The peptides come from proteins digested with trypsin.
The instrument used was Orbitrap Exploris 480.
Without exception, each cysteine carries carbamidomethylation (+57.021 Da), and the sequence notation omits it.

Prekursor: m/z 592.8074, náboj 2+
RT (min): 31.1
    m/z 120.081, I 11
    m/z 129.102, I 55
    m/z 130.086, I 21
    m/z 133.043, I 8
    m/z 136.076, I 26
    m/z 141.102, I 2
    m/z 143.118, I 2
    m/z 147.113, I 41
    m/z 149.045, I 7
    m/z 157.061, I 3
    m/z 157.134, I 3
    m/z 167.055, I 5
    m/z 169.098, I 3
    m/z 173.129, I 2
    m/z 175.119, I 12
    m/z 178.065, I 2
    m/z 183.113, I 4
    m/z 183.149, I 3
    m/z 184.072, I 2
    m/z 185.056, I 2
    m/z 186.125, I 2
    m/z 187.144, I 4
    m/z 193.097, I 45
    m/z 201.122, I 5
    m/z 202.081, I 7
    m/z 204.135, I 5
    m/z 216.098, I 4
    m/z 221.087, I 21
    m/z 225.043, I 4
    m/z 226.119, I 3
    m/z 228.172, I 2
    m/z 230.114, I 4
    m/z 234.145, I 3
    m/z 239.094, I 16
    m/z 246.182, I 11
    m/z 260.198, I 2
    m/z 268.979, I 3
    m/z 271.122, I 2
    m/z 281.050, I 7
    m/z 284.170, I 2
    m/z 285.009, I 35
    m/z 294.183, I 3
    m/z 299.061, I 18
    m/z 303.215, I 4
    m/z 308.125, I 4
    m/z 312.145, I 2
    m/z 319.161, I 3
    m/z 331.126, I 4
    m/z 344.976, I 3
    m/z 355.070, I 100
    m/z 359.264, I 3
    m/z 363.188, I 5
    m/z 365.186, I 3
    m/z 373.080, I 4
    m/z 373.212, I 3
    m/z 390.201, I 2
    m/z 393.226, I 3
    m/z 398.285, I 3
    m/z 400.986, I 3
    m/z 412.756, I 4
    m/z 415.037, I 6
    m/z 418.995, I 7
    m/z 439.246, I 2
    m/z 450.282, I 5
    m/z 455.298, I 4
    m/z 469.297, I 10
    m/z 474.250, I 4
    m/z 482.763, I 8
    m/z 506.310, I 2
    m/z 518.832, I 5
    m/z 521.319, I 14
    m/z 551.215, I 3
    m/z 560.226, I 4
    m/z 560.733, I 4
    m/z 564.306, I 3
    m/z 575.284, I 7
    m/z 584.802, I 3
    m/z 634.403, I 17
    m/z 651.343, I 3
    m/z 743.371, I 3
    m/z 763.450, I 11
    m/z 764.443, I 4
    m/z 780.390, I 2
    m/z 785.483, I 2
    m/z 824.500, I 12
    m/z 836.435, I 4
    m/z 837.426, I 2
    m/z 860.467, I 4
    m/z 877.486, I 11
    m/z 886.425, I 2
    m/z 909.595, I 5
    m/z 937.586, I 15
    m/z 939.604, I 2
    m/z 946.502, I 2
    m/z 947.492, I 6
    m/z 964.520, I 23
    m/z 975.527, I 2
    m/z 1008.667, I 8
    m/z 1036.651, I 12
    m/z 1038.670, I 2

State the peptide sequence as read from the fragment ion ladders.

The precursor has m/z 592.8074 and charge 2+, which gives a neutral mass of 1183.600 Da.

The y series goes from the C-terminus, and its starting value is water plus a proton (19.018):
y1 147.113: +128.095 = K
y2 303.215: +156.102 = R
y3 450.282: +147.067 = F
y4 521.319: +71.037 = A
y5 634.403: +113.084 = L/I
y6 763.450: +129.047 = E
y7 877.486: +114.036 = N
y8 964.520: +87.034 = S
Difference between MH+ and the last y ion: 220.09 = a mass that would fit G + Y

b fragments, read from the N-terminus, starting with one proton (1.007):
b 308.125: +307.118 = a mass that would fit C(+57.02) + F
b 551.215: +243.090 = a mass that would fit D + Q, or E + N, or G + W

Together the steps give (220.09 Da)SNELAFRK, with each open stretch written as its mass. Mass does not tell L from I, so L stands for either.

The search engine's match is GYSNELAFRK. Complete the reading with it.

Gap 220.09 -> GY (220.085)
Peptide mass: 1183.599 Da (calculated).

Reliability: 99%
What each peak is: 120.081 F immonium, 129.102 y1-H2O, 130.086 y1-NH3, 136.076 Y immonium, 147.113 y1, 193.097 a2, 303.215 y2, 308.125 b3, 331.126 int. SNE, 439.246 y7++, 450.282 y3, 474.250 y8-NH3++, 482.763 y8++, 521.319 y4, 551.215 b5, 634.403 y5, 763.450 y6, 860.467 y7-NH3, 877.486 y7, 946.502 y8-H2O, 947.492 y8-NH3, 964.520 y8